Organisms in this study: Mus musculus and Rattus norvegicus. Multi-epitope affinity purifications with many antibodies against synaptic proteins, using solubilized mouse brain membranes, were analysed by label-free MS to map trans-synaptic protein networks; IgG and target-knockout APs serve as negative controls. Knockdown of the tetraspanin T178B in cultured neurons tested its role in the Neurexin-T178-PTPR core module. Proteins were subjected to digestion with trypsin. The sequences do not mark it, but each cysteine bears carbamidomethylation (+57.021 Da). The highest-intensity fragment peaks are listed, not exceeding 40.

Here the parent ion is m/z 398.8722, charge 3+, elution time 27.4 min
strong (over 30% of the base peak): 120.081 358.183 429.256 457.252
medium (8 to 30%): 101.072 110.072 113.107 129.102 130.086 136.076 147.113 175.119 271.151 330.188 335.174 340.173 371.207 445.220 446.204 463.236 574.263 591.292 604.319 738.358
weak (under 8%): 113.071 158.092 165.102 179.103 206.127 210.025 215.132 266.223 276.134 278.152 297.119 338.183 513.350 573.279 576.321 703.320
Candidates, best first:
1) RNSVFQQGMK (0.99)
Mods: none | Chemical formula: C50H83N17O15S | Monoisotopic mass: 1193.5975 Da | Mass error: -2.3 ppm | Matched intensity: 77% | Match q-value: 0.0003 | Neutral mass: 1193.595 Da | Stretches of unproven order: R1-N2
What each peak is:
y1	147.113
y2	278.152
y3	335.174
y4	463.236
y5	591.292
y6	738.358
b2	271.151
b3	358.183
b4	457.252
b5	604.319
y1-H2O	129.102
y1-NH3	130.086
y4-H2O	445.220
y4-NH3	446.204
y5-NH3	574.263
b3-H2O	340.173
a3	330.188
a4	429.256
a5	576.321
FQ internal	276.134
Q immonium	101.072
F immonium	120.081